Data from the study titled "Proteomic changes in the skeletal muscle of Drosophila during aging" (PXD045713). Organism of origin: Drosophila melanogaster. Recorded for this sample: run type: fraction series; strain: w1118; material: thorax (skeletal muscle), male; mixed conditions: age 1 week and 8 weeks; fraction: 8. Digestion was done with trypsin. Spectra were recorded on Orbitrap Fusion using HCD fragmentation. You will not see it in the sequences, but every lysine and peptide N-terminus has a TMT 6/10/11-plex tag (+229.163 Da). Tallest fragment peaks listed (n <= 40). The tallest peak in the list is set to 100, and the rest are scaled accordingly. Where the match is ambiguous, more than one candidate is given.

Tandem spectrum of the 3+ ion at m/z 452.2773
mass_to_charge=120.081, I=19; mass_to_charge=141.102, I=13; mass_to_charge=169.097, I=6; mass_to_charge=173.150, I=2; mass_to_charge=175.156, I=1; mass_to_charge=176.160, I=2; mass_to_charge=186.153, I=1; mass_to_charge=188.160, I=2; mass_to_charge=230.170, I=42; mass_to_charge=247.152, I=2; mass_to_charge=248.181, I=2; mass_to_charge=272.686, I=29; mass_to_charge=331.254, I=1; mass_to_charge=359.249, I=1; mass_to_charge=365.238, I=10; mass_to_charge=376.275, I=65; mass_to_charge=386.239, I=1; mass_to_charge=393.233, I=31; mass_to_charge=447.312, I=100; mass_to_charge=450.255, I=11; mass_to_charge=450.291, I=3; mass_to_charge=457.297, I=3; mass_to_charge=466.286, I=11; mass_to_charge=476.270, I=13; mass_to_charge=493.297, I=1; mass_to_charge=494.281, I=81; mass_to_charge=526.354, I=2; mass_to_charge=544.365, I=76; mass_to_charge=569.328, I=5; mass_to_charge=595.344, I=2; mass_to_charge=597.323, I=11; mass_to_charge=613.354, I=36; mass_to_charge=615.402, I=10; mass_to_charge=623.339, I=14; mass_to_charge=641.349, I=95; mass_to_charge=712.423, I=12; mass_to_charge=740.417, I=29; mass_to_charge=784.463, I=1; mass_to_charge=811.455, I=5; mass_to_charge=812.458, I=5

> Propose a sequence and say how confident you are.
* YTFVAPAK - near certain, 99%

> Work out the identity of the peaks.
120.081: F immonium, 141.102: int(AP-CO), 169.097: int(AP), 230.170: tag ion, 272.686: y3(2+), 359.249: y1-NH3, 365.238: a1, 376.275: y1, 393.233: b1, 447.312: y2, 466.286: a2, 476.270: b2-H2O, 494.281: b2, 526.354: y3-H2O, 544.365: y3, 613.354: a3, 615.402: y4, 623.339: b3-H2O, 641.349: b3, 712.423: a4, 740.417: b4, 811.455: b5